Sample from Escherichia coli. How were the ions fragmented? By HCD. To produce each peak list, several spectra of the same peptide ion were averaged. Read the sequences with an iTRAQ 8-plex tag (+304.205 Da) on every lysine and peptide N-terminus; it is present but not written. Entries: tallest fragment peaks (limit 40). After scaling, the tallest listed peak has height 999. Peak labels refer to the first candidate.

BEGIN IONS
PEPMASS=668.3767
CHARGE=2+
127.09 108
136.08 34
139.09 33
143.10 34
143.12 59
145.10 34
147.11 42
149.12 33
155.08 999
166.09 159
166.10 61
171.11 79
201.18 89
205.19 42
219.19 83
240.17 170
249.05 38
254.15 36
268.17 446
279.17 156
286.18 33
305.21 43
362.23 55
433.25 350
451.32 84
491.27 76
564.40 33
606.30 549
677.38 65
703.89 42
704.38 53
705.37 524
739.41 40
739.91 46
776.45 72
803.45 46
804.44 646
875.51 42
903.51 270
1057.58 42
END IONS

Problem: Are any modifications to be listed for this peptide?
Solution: None.

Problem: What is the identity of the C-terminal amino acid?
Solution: The residue is phenylalanine (F).

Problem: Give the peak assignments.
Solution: 166.09 y1, 279.17 y2, 433.25 y4, 362.23 b1, 491.27 b2, 606.30 b3, 705.37 b4, 804.44 b5, 903.51 b6, 1057.58 b8, 677.38 a4, 776.45 a5, 875.51 a6, 127.09 int PG-CO, 143.12 int GL-CO, 155.08 int PG, 171.11 int GL, 254.15 int VPG, 268.17 int PGL, 305.21 whole tag

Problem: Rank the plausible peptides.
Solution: GEDVVVPGLF
Chance of being right: 99%
Other candidates: n/a

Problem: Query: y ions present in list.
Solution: y1, y2 and y4.

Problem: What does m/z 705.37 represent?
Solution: The peak at m/z 705.37 is the ion b4, which here means the first 4 residues (GEDV), charge 1+.